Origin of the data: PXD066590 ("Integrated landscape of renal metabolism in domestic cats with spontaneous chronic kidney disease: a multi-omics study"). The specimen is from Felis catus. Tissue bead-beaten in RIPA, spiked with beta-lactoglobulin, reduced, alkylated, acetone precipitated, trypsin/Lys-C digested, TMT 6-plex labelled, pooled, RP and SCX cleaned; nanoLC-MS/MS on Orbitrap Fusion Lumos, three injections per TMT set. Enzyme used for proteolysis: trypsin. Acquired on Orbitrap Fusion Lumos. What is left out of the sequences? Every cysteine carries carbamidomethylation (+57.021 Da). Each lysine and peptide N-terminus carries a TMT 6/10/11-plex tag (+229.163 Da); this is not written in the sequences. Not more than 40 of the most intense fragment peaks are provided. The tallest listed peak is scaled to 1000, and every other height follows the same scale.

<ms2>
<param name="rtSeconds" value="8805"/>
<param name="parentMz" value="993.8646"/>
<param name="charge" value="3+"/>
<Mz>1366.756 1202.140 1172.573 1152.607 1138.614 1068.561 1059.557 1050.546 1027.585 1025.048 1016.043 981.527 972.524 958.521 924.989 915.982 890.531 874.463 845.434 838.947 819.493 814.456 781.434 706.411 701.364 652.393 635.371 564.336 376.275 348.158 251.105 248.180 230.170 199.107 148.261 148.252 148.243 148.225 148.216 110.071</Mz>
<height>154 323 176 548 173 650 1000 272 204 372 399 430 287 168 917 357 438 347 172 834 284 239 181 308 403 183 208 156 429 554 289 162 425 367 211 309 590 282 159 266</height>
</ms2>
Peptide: INEDIGQGDLSELPELHALAAGMK
Est. probability: 90%
Mods: only the fixed ones; Chemical formula: C124[13C]8H217N31[15N]2O42S; Theoretical neutral mass: 2978.5789 Da; Explained intensity: 28%; Bond coverage: 10 of 23; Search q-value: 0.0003; Protein's organism: Felis catus; Observed mass: 2978.572 Da
Labelled peaks: Imm-H at 110.071; tag ion at 230.170; y1 at 376.275; y3 at 564.336; y4 at 635.371; b4 at 701.364; y5 at 706.411; b5 at 814.456; y6 at 819.493; y7 at 890.531; b7-H2O at 981.527; y8 at 1027.585; y11 at 1366.756